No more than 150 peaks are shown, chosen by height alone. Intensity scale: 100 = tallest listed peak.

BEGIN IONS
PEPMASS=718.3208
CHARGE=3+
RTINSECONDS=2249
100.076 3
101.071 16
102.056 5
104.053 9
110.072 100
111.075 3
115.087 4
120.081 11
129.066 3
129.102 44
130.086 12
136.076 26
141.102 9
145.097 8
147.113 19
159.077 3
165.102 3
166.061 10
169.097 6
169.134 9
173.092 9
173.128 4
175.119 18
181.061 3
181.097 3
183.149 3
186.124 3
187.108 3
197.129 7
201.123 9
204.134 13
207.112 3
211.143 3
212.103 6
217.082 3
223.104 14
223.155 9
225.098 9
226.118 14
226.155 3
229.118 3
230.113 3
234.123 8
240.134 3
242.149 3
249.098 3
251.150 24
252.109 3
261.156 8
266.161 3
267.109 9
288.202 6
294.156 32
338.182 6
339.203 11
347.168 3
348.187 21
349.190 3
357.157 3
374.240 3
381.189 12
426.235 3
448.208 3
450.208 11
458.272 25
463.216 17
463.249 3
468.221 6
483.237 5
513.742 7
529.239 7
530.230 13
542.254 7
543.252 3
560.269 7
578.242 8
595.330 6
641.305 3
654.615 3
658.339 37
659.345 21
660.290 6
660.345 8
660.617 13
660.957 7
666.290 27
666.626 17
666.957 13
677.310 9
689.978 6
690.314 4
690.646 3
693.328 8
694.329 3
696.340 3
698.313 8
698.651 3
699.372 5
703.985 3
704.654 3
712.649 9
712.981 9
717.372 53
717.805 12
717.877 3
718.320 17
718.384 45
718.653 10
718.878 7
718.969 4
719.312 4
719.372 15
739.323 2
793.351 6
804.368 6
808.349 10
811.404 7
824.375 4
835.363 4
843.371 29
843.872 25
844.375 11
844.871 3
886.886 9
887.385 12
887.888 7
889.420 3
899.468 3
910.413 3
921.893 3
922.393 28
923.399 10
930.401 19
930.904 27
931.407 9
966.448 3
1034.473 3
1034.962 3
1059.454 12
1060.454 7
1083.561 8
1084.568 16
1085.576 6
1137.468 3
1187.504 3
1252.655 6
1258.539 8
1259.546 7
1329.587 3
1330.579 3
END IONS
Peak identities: 147.113 y1 | 204.134 y2 | 348.187 y4 | 463.216 y5 | 578.242 y6 | 677.310 y7 | 808.349 y8 | 922.393 y9 | 1059.454 y10 | 530.230 y10^2 | 1187.504 y11 | 1258.539 y12 | 1329.587 y13 | 843.371 y16^2 | 886.886 y17^2 | 930.401 y18^2 | 666.290 y19^3 | 294.156 b2 | 381.189 b3 | 468.221 b4 | 693.328 b6 | 347.168 b6^2 | 824.375 b7 | 448.208 b8^2 | 966.448 b9 | 130.086 y1-17 | 186.124 y2-18 | 187.108 y2-17 | 223.104 y5-18^2 | 660.290 y7-17 | 921.893 y18-17^2 | 450.208 b4-18 | 129.102 a1 | 266.161 a2 | 712.649 p-17^3 | 718.320 p^3 | 225.098 internal HS | 226.118 internal PQ | 252.109 internal HN | 357.157 internal PQM | 101.071 immonium Q | 104.053 immonium M | 110.072 immonium H | 111.075 immonium H iso1 | 349.190 y4 iso1 | 666.626 y19^3 iso1 | 666.957 y19^3 iso2 | 694.329 b6 iso1 | 712.981 p-17^3 iso1 | 718.653 p^3 iso1 | 843.872 y16^2 iso1 | 844.375 y16^2 iso2 | 844.871 y16^2 iso3 | 887.385 y17^2 iso1 | 887.888 y17^2 iso2 | 923.399 y9 iso1 | 930.904 y18^2 iso1 | 931.407 y18^2 iso2 | 1060.454 y10 iso1 | 1259.546 y12 iso1 | 1330.579 y13 iso1
Likeliest peptide: [Carbamyl]-LHSSPQMAAQHNMVDDGSGK
Match probability: 0.99
PTMs: carbamylation on the N-terminus; Molecular formula: C86H137N29O32S2; Calculated monoisotopic mass: 2151.9426 Da; Precursor error: -0.9 ppm; Share of listed intensity explained: 53%; Backbone bonds with an ion: 17 of 19; Taxon: Homo sapiens; Observed mass: 2151.941 Da; Residues the ladder does not order: P5-Q6, G17-S18

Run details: Source organism: Homo sapiens. Protease for the digest: trypsin. Ion dissociation was performed by HCD.